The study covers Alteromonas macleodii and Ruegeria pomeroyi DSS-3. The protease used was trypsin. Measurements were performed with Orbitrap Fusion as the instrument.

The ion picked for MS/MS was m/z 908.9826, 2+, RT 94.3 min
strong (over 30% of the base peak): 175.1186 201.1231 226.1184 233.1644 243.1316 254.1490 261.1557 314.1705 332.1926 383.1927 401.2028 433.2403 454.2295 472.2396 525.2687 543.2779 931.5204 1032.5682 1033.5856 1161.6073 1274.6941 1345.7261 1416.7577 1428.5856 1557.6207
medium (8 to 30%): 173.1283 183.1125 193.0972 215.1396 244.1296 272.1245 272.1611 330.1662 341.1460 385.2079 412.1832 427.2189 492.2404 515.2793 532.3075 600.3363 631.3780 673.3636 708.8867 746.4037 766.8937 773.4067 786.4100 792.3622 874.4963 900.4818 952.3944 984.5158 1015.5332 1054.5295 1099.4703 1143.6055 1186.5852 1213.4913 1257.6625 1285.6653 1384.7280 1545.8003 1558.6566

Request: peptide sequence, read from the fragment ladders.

The precursor, m/z 908.9826 with charge state 2+, has neutral mass 1815.951 Da.

From a start of water plus a proton (19.018), the y ions read from the C-terminal end:
y2 261.1557: +242.1379 = a gap consistent with E + L/I, or K + N
y3 332.1926: +71.0369 = A
y4 433.2403: +101.0477 = T
y5 532.3075: +99.0672 = V
y6 631.3780: +99.0705 = V
y7 746.4037: +115.0257 = D
y8 874.4963: +128.0926 = K
y9 931.5204: +57.0241 = G
y10 1032.5682: +101.0478 = T
y11 1161.6073: +129.0391 = E
y12 1274.6941: +113.0868 = L/I
y13 1345.7261: +71.0320 = A
y14 1416.7577: +71.0316 = A
y15 1545.8003: +129.0426 = E
Last y ion to MH+: 271.16 = a gap that this step does not resolve

Series: b; read from: N-terminus; start: a proton (1.007):
b(n) 272.1611: +271.1538 = a gap that this step does not resolve
b(n) 401.2028: +129.0417 = E
b(n) 472.2396: +71.0368 = A
b(n) 543.2779: +71.0383 = A
b(n) 1186.5852: +643.3073 = a gap that this step does not resolve
b(n) 1285.6653: +99.0801 = V
b(n) 1384.7280: +99.0627 = V

Combined: [gap 271.1538]EAALETGKDVVTA[gap 242.1379]. These steps give only the mass of each gap. L = Leu or Ile.

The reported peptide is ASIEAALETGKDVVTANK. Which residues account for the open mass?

- ASI: calculated 271.153, observed 271.1538
- NK: calculated 242.138, observed 242.1379
Calculated mass 1815.958 Da; observed 1815.951 Da.

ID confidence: almost certain
Fragment ions:
m/z 173.13: SI-CO internal
m/z 183.11: SI-H2O internal
m/z 201.12: SI internal
m/z 215.14: IE-CO internal
m/z 243.13: IE internal
m/z 244.13: y2-NH3
m/z 254.15: b3-H2O
m/z 261.16: y2
m/z 272.12: EAA internal
m/z 272.16: b3
m/z 314.17: IEA internal
m/z 330.17: SIE internal
m/z 332.19: y3
m/z 383.19: b4-H2O
m/z 385.21: IEAA internal
m/z 401.20: b4
m/z 433.24: y4
m/z 454.23: b5-H2O
m/z 472.24: b5
m/z 515.28: y5-NH3
m/z 525.27: b6-H2O
m/z 532.31: y5
m/z 543.28: b6
m/z 631.38: y6
m/z 673.36: y13++
m/z 708.89: y14++
m/z 746.40: y7
m/z 773.41: y15++
m/z 874.50: y8
m/z 900.48: precursor-NH3++
m/z 931.52: y9
m/z 1015.53: y10-NH3
m/z 1032.57: y10
m/z 1054.53: b11-NH3
m/z 1143.61: y11-H2O
m/z 1161.61: y11
m/z 1186.59: b12
m/z 1257.66: y12-NH3
m/z 1274.69: y12
m/z 1285.67: b13
m/z 1345.73: y13
m/z 1384.73: b14
m/z 1416.76: y14
m/z 1545.80: y15